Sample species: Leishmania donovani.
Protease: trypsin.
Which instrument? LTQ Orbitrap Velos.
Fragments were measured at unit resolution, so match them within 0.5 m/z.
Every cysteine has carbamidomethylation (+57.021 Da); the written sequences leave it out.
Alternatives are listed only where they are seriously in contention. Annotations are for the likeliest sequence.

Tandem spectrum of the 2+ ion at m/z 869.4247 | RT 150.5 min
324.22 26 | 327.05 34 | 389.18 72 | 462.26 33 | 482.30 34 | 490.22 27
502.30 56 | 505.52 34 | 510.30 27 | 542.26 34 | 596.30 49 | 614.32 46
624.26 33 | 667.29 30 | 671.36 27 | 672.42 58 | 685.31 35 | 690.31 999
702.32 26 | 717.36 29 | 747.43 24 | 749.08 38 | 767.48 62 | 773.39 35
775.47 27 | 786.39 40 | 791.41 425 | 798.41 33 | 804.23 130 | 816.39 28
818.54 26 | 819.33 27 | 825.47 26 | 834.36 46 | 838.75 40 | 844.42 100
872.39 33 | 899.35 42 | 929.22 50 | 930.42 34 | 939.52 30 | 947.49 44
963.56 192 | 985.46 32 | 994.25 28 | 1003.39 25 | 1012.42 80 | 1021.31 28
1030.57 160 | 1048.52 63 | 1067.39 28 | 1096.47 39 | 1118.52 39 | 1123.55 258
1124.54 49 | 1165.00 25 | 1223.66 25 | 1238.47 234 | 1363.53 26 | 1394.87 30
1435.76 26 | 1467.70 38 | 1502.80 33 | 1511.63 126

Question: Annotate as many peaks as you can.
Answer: 462.26 (y4), 690.31 (y6 +PM), 791.41 (y7 +T), 963.56 (y9 +TA), 1123.55 (y10 +C), 1238.47 (y11 +D), 1511.63 (y13 +SW), 775.47 (b6), 947.49 (b8 +TA), 1048.52 (b9 +T), 1363.53 (b12 +PMS), 672.42 (y6-H2O), 773.39 (y7-H2O), 844.42 (y8-H2O), 1030.57 (b9-H2O), 1124.54 (y10 isotope)

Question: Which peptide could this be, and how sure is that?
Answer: ILSWDCTATPMSLSR
ID confidence: 99%

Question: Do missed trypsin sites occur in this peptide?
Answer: Zero.

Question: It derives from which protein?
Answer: Flagellar attachment zone protein 1 conserved domain-containing protein (CGC20_5430, A0A504XWS4), residues 3011 to 3025; it is shared, with other genes numbering 3.

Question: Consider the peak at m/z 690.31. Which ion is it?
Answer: m/z: 690.31 | Ion: y6 | Description: the last 6 residues (PMSLSR), charge 1+

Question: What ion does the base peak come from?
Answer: The ion y6 gives the peak at m/z 690.31; it corresponds to the last 6 residues (PMSLSR), charge 1+.